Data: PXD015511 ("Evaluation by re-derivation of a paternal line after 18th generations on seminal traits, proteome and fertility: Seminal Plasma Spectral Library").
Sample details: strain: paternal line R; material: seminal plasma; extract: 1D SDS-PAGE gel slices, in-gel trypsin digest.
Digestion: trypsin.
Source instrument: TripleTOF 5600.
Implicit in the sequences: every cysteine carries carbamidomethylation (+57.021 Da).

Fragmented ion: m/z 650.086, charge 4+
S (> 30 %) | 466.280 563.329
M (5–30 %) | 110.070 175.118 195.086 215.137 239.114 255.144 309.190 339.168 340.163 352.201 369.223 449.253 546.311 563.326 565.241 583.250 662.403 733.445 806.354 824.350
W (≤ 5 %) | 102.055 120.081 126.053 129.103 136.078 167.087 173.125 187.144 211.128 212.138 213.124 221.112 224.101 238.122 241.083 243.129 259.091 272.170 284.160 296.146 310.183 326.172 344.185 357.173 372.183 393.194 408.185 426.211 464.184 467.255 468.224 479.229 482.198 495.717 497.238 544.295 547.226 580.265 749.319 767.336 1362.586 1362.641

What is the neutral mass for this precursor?
The expression (m/z − 1.00728) × 4 evaluates to 2596.315 Da.

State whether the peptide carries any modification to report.
None.

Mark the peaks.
{"y5": 563.33, "y4": 466.28, "b6": 583.25, "b2": 239.11, "y3": 369.22, "y3-NH3": 352.20, "b6-H2O": 565.24, "b9": 824.35, "y6": 662.40, "b3": 340.16, "y5-NH3": 546.31, "y1": 175.12, "y4-NH3": 449.25, "b9-H2O": 806.35, "immonium H": 110.07, "y2-NH3": 255.14, "int PSGP": 339.17, "y7": 733.45, "b8": 767.34, "int EE": 259.09, "y2": 272.17, "b8-H2O": 749.32, "int PSGPSA": 497.24, "b15-H2O": 1362.64, "immonium E": 102.06, "int TIE": 344.19, "int EE-H2O": 241.08, "b5": 468.22, "b4-H2O": 393.19, "b11-H2O++": 495.72, "y10-NH3++": 544.30, "int TIE-H2O": 326.17}

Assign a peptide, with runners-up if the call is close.
THTAGDPSGPSATVTIEELAVPPPPR
Estimated confidence: near certain, 99%

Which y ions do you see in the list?
y1, y2, y3, y4, y5, y6 and y7.

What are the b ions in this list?
b2, b3, b5, b6, b8 and b9.